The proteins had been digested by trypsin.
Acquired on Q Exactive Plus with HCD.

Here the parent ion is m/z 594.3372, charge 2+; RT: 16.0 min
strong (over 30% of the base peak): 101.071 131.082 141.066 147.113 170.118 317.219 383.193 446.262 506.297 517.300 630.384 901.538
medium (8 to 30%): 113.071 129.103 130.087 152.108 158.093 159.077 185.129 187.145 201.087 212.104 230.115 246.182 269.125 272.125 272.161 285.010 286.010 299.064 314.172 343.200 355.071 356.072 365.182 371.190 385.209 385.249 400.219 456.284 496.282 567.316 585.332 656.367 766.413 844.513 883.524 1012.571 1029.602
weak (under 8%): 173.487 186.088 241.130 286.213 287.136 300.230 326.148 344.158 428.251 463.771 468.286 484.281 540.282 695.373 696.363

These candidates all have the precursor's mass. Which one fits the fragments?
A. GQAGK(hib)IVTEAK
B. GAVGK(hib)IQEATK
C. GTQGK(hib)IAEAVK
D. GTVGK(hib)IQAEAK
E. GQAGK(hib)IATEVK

C
Matched b and y fragment ions: 2 for A, 1 for B, 12 for C, 3 for D and 3 for E.

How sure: 90%
Annotated peaks:
- imm. Q, 101.071
- y_1-H2O, 129.103
- y_1-NH3, 130.087
- a_2, 131.082
- b_2-H2O, 141.066
- y_1, 147.113
- internal QG-CO, 158.093
- b_2, 159.077
- internal IA, 185.129
- internal QG, 186.088
- internal AE, 201.087
- internal TQ-H2O, 212.104
- internal TQ, 230.115
- y_2, 246.182
- b_3-H2O, 269.125
- internal AEA, 272.125
- internal GK(hib), 272.161
- b_3, 287.136
- internal IAE, 314.172
- y_3, 317.219
- b_4-H2O, 326.148
- b_4, 344.158
- internal IAEA, 385.209
- internal QGK(hib), 400.219
- y_4-H2O, 428.251
- y_4, 446.262
- internal GK(hib)IA, 456.284
- y_9-H2O++, 506.297
- y_5, 517.300
- b_5-H2O, 540.282
- p-H2O++, 585.332
- y_6, 630.384
- y_7, 844.513
- y_8-H2O, 883.524
- y_8, 901.538
- y_9-NH3, 1012.571
- y_9, 1029.602